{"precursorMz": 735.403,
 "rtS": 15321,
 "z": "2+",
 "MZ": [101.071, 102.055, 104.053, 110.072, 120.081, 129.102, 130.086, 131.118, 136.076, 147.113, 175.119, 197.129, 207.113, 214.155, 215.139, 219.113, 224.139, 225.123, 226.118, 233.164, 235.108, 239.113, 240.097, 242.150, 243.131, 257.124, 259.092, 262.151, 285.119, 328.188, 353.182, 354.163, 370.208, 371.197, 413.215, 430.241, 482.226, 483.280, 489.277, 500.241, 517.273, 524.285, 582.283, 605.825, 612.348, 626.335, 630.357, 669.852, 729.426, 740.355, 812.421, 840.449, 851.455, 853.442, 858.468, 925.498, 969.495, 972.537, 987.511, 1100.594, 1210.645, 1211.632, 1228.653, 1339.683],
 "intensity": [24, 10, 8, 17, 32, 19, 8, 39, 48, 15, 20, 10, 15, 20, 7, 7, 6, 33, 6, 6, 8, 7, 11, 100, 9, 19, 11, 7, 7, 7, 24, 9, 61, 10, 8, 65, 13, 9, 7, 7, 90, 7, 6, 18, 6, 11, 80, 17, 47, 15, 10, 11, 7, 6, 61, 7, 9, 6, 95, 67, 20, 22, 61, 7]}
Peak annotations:
mz,ion
175.119,y1 +R
430.241,y4 +PTG
517.273,y5 +S
630.357,y6 +L
729.426,y7 +V
858.468,y8 +E
987.511,y9 +E
1100.594,y10 +L
1228.653,y11 +Q
242.150,b2 +IQ
370.208,b3 +Q
840.449,b7
413.215,y4-NH3
500.241,y5-NH3
612.348,y6-H2O
969.495,y9-H2O
1210.645,y11-H2O
1211.632,y11-NH3
605.825,y11-H2O++
1339.683,y12-NH3
669.852,y12-H2O++
224.139,b2-H2O
225.123,b2-NH3
353.182,b3-NH3
214.155,a2
257.124,QQ internal
259.092,EE internal
101.071,immonium Q
102.055,immonium E
Peptide matches:
#1 IQQLEEVLSPTGR	0.99
Elemental formula: C63H108N18O22
Protein: Coiled-coil domain-containing protein 159 (CCDC159, P0C7I6)
Position in protein: 71-83
Organism: Homo sapiens
Measured neutral mass: 1468.791 Da

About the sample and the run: The sample is from Homo sapiens. Sample details: material: ejaculated spermatozoa. The protease here was trypsin. Precursors were fragmented using HCD.